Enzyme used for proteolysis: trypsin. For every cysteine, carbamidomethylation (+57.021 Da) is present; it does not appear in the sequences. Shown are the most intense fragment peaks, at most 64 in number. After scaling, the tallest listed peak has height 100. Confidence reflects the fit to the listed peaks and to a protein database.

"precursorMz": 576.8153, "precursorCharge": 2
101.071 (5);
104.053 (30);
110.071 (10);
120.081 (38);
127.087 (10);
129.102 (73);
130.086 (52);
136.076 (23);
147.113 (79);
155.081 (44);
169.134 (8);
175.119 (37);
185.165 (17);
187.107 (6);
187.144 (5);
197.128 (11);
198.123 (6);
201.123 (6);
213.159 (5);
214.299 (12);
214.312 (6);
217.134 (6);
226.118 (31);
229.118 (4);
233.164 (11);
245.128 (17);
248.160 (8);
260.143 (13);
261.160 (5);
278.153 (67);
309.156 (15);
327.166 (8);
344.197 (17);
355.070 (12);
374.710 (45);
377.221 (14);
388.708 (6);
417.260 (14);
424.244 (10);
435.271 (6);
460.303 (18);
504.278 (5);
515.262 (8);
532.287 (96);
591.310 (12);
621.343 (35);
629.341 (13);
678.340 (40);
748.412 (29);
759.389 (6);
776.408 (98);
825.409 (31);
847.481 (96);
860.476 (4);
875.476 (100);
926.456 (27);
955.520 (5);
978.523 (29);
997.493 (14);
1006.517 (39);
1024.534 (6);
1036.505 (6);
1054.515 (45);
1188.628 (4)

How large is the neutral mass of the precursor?
1151.616 Da, from (m/z − 1.00728) × 2.

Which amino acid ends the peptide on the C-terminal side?
Lysine, i.e. K.

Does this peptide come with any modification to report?
None to report.

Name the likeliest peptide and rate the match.
FLRDPFVMK
ID confidence: 0.99

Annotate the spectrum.
m/z 147.113: y1 +K
m/z 278.153: y2 +M
m/z 377.221: y3 +V
m/z 621.343: y5 +PF
m/z 261.160: b2 +FL
m/z 417.260: b3 +R
m/z 532.287: b4 +D
m/z 629.341: b5 +P
m/z 776.408: b6 +F
m/z 388.708: b6²⁺
m/z 875.476: b7 +V
m/z 1006.517: b8 +M
m/z 129.102: y1-H2O
m/z 130.086: y1-NH3
m/z 260.143: y2-H2O
m/z 515.262: b4-NH3
m/z 233.164: a2
m/z 748.412: a6
m/z 847.481: a7
m/z 978.523: a8
m/z 217.134: PF-CO internal
m/z 245.128: PF internal
m/z 344.197: PFV internal
m/z 104.053: imm(M)
m/z 120.081: imm(F)

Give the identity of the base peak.
Peak at m/z 875.476, assigned b7: the first 7 residues (FLRDPFV), charge 1+.

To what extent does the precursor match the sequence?
The mass error is -0.1 ppm, as the calculated m/z is 576.8153.